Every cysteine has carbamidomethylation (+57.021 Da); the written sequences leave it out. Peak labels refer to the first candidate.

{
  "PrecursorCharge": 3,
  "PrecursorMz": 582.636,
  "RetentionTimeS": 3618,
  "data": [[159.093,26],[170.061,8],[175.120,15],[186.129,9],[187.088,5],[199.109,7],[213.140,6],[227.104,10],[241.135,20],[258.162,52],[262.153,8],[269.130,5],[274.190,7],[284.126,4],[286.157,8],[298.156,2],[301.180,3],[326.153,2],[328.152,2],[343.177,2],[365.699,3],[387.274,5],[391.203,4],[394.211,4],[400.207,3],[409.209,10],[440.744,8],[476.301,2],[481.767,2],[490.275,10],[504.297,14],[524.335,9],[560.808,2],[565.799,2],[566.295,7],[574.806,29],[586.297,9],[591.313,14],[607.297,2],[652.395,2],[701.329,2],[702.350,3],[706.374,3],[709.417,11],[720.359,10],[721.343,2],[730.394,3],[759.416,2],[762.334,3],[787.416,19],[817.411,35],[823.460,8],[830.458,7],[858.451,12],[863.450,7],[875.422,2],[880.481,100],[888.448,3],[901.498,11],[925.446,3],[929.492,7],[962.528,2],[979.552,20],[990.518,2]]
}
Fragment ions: y1 +R = 175.120, y2 +S = 262.153, y5 +TVE = 591.313, y6 +E = 720.359, y7 +P = 817.411, y7^2 = 409.209, y8 +A = 888.448, b4 = 504.297, b5^2 +P = 301.180, b6 +E = 730.394, b6^2 = 365.699, b7 +G = 787.416, b7^2 = 394.211, b8 +A = 858.451, b9 +A = 929.492, y6-18 = 702.350, y7-18^2 = 400.207, a4 = 476.301, a7 = 759.416, a8 = 830.458, a9 = 901.498, int(PEG) = 284.126, int(PET) = 328.152
Interpretation: RYALPEGAAPETVESR [99%]
Chemical formula: C75H120N22O26
Theoretical neutral mass: 1744.8744 Da
Explained intensity: 31%
Bond coverage: 10 of 15
Stretches of unproven order: R1-L4, T12-E14

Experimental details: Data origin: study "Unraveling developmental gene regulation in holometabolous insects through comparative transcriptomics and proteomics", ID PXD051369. The material is from Bombyx mori. The sample: material: whole animal; time: egg, freshly laid (white); stage: egg. Cleaved with trypsin. Acquired on Orbitrap Exploris 480 with HCD.